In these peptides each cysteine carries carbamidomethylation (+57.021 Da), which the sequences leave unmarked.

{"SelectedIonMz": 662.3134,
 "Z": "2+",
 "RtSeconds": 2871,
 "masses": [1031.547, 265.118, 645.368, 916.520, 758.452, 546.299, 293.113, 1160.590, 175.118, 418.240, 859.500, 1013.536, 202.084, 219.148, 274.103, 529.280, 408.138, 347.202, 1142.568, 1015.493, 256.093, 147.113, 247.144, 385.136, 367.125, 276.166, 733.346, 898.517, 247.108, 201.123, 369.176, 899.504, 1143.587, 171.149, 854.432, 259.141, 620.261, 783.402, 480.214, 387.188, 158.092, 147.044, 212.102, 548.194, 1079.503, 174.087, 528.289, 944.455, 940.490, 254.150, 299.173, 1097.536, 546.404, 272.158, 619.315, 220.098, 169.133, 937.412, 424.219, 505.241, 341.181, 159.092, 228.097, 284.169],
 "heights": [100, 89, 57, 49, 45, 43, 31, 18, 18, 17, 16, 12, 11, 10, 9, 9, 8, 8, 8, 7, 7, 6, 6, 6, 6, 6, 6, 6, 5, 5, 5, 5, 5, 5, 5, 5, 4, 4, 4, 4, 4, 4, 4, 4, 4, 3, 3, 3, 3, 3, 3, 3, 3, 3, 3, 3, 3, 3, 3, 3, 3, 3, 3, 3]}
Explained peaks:
265.118 → a2+
293.113 → b2+
175.118 → y1+
733.346 → y6+
620.261 → y5+
158.092 → y1-NH3+
299.173 → ANI internal
Peptide call: EYANIIN(+0.98)DQSR [30%]

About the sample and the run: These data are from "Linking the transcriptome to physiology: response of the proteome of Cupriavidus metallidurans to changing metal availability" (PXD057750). Sample: Cupriavidus metallidurans CH34. The sample: medium: Tris-buffered mineral salt medium with sodium gluconate. Protein digestion was performed with trypsin. Acquired on Orbitrap Exploris 480 with HCD.